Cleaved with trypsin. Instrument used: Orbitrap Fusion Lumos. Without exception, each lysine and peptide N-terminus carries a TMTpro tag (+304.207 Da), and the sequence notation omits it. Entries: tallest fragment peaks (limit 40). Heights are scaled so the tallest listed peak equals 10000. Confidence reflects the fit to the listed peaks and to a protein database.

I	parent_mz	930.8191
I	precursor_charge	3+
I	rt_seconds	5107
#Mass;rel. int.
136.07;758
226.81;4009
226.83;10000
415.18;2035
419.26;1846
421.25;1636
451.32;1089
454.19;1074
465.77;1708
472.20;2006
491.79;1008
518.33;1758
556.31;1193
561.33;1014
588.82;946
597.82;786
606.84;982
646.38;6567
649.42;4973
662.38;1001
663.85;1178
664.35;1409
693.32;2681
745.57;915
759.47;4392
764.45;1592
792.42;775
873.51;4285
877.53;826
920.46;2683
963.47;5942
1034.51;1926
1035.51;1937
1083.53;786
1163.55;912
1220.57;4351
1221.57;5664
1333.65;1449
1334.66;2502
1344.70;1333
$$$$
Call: NVQLNGPTTDIIGEAPAMQDVFR (50%); else NVQINGPTTDIIGEAPAMQDVFR (50%)
Precursor neutral mass: 2789.435 Da
Explained peaks (best match): 421.25 [y3], 664.35 [y5], 963.47 [y8], 1034.51 [y9], 1163.55 [y10], 1220.57 [y11], 1333.65 [y12], 419.26 [b1], 518.33 [b2], 646.38 [b3], 759.47 [b4], 873.51 [b5], 1344.70 [b10], 415.18 [int(PTTD)], 1035.51 [y9 13C], 1221.57 [y11 13C]